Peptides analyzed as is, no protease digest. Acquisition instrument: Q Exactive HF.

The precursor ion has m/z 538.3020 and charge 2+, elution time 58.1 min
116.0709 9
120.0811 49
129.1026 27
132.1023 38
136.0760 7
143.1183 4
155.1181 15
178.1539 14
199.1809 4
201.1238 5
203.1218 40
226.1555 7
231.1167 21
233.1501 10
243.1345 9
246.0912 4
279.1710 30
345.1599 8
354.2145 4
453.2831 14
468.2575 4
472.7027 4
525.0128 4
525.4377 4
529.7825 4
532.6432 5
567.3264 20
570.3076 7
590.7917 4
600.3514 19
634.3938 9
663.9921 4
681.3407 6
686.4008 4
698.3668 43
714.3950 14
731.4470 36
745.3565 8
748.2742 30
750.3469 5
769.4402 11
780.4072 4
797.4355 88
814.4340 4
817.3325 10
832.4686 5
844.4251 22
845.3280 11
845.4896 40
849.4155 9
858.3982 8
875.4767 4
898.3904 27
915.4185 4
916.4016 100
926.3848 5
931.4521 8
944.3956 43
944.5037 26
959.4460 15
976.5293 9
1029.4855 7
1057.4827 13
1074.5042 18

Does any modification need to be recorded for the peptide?
No, nothing to report.

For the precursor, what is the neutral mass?
1074.589 Da, which is the difference m/z − 1.00728 multiplied by 2.

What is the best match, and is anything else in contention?
1. VMNPKQVFL - 99%

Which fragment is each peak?
132.1023 y1 | 279.1710 y2 | 634.3938 y5 | 731.4470 y6 | 845.4896 y7 | 976.5293 y8 | 231.1167 b2 | 345.1599 b3 | 570.3076 b5 | 698.3668 b6 | 797.4355 b7 | 944.5037 b8 | 681.3407 b6-NH3 | 780.4072 b7-NH3 | 203.1218 a2 | 769.4402 a7 | 226.1555 int PK | 246.0912 int MN | 354.2145 int PKQ | 453.2831 int PKQV | 468.2575 int NPKQ | 600.3514 int PKQVF | 120.0811 immonium F

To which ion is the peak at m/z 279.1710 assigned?
The signal at m/z 279.1710 corresponds to y2, namely the last 2 residues (FL), charge 1+.